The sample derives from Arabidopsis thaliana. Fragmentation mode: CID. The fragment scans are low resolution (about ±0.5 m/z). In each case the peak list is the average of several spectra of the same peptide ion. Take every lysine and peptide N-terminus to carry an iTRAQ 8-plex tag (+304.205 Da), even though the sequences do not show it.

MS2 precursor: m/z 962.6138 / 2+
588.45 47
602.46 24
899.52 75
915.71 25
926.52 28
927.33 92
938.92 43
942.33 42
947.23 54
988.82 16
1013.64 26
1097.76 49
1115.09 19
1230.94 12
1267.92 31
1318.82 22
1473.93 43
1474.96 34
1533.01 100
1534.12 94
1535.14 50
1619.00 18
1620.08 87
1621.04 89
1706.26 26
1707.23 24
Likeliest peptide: SPLLLALNPIHK
Certainty: 90%
Mods: only the fixed ones
Matched intensity: 38%
Cleavages seen: 5 of 11
Peak assignments:
588.45,y(2)
1533.01,y(11)
602.46,b(3)
899.52,b(6)
1473.93,b(11)
1318.82,b(10)-H2O
1474.96,b(11) isotope
1534.12,y(11) isotope